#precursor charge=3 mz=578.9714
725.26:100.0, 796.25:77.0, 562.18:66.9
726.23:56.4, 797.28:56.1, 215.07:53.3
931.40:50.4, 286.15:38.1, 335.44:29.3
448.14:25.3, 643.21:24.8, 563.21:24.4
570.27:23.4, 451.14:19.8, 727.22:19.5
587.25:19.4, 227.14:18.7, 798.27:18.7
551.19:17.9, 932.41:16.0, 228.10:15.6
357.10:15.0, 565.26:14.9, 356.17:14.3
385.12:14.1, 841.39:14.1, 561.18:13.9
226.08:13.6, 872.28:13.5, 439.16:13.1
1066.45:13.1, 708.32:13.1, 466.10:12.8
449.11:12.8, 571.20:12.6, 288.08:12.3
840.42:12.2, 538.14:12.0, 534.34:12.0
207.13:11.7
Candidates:
* TIAVQGVGNVAYNLC(cam)R: 99%
Elemental formula: C74H123N23O23S
Theoretical neutral mass: 1733.8883 Da
Precursor mass error: +2.4 ppm
Residues whose order the peaks leave open: T1-I2, Q5-G6, G8-N9, L14-R16
Peak annotations: 215.07 [b2], 286.15 [b3], 385.12 [b4], 448.14 [y3], 562.18 [y4], 563.21 [y4 M+1], 570.27 [b6], 587.25 [b12++], 708.32 [b8-H2O or y5-NH3], 725.26 [y5], 726.23 [y5 M+1], 796.25 [y6], 840.42 [b9], 1066.45 [y9]

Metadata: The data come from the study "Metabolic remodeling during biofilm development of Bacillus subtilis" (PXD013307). In terms of species, the sample is from Bacillus subtilis subsp. subtilis NCIB 3610 = ATCC 6051 = DSM 10. Recorded for this sample: strain: NCIB 3610; material: pellicle biofilm cells; time: 28 h. The proteins had been digested by trypsin. Fragmentation was carried out by HCD. Low-resolution MS/MS; allow 0.5 m/z on fragment masses.